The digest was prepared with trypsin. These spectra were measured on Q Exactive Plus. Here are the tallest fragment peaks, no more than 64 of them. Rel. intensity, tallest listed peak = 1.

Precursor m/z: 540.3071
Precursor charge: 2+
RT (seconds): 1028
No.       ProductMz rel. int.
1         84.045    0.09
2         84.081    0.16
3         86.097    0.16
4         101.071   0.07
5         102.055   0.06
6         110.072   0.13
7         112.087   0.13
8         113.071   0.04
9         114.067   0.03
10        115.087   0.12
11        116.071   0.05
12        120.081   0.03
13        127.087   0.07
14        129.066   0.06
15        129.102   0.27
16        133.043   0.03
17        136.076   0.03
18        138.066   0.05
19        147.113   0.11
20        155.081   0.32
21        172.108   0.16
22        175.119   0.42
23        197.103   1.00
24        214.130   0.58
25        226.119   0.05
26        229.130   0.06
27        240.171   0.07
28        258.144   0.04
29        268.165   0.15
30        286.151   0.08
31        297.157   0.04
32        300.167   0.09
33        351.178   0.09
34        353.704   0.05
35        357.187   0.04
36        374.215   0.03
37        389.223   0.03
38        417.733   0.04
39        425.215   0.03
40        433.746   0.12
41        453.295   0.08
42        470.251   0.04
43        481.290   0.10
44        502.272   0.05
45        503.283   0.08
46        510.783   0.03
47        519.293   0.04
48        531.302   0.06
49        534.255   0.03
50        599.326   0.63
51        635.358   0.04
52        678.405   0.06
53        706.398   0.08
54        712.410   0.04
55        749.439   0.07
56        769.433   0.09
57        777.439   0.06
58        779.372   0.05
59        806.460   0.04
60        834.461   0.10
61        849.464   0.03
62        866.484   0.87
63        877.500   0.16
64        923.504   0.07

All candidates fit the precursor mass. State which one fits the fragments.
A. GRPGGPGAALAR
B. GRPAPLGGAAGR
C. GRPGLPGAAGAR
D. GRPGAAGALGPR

C. Matching b and y ions: 8 for A, 10 for B, 18 for C and 6 for D.

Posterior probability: 0.99
What each peak is: 86.097 = Imm-L/I; 101.071 = internal-GA-CO; 112.087 = Imm-R-NH3; 127.087 = internal-PG-CO; 129.066 = internal-GA; 155.081 = internal-PG; 175.119 = y1+; 197.103 = b2-NH3+; 214.130 = b2+; 226.119 = internal-PGA; 229.130 = y2-NH3+; 268.165 = internal-PGL; 286.151 = y3-NH3+; 297.157 = internal-PGAA; 300.167 = y7++; 351.178 = b4-NH3+; 353.704 = b8++; 357.187 = y4-NH3+; 374.215 = y4+; 389.223 = b9++; 417.733 = b10++; 425.215 = internal-PGAAGA; 433.746 = y10++; 453.295 = a5+; 481.290 = b5+; 502.272 = y6+; 503.283 = y11-NH3++; 531.302 = prec-H2O++; 599.326 = y7+; 635.358 = b7+; 678.405 = a8+; 706.398 = b8+; 712.410 = y8+; 749.439 = a9+; 769.433 = y9+; 777.439 = b9+; 806.460 = a10+; 834.461 = b10+; 849.464 = y10-NH3+; 866.484 = y10+